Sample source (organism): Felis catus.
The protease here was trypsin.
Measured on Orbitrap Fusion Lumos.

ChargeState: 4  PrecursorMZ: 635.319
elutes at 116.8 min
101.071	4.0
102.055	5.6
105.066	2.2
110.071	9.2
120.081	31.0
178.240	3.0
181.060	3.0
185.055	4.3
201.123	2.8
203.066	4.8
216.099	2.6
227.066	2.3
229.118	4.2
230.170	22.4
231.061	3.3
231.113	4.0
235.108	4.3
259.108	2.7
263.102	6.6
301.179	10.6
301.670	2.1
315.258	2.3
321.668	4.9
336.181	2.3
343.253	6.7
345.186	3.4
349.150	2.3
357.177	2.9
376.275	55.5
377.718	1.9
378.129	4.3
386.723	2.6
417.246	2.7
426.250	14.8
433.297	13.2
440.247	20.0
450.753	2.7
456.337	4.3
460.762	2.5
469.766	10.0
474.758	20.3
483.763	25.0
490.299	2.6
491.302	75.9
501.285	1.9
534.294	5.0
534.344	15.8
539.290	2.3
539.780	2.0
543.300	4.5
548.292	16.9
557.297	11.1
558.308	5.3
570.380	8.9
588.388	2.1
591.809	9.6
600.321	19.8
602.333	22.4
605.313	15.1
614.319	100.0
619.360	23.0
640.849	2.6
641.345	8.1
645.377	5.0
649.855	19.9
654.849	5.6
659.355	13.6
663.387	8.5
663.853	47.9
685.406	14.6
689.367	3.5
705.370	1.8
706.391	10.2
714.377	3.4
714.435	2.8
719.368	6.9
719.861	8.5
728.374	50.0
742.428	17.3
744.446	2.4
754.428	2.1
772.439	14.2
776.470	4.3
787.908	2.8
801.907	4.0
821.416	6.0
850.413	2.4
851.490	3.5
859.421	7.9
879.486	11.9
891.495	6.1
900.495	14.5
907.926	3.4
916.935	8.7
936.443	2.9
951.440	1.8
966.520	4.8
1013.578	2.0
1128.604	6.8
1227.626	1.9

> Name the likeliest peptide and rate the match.
(tmt)-IINN(deam)GHSFNVEFDDSQDK(tmt) (0.99)

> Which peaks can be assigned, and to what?
101.07 is immonium Q, 102.06 is immonium E, 110.07 is immonium H, 120.08 is immonium F, 185.06 is internal DS-H2O, 201.12 is internal VE-CO, 203.07 is internal DS, 216.10 is internal SQ, 229.12 is internal VE, 230.17 is whole tag, 231.06 is internal DD, 235.11 is internal SF, 263.10 is internal FD, 301.18 is y3-H2O++, 301.67 is y3-NH3++, 315.26 is a1+, 343.25 is b1+, 345.19 is y4-NH3++, 349.15 is internal SFN, 376.28 is y1+, 378.13 is internal FDD, 440.25 is b6++, 456.34 is b2+, 474.76 is b7-H2O++, 483.76 is b7++, 491.30 is y2+, 548.29 is b8-H2O++, 557.30 is b8++, 570.38 is b3+, 602.33 is y3-NH3+, 605.31 is b9-H2O++, 614.32 is b9++, 619.36 is y3+, 654.85 is b10-H2O++, 663.85 is b10++, 685.41 is b4+, 689.37 is y4-NH3+, 706.39 is y4+, 714.44 is a5+, 719.37 is b11-H2O++, 719.86 is b11-NH3++, 728.37 is b11++, 742.43 is b5+, 801.91 is b12++, 821.42 is y5+, 850.41 is b13-H2O++, 851.49 is a6+, 859.42 is b13++, 879.49 is b6+, 907.93 is b14-H2O++, 916.94 is b14++, 936.44 is y6+, 951.44 is b15-H2O++, 966.52 is b7+, 1227.63 is b9+

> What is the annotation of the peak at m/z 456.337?
Assignment for m/z 456.337: b2+, i.e. the first 2 residues (II), charge 1+.

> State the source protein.
Carbonic anhydrase (CA2, A0ABI7XXQ5), residues 62 to 79.

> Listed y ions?
y1, y2, y3, y4, y5 and y6.

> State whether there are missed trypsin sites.
No.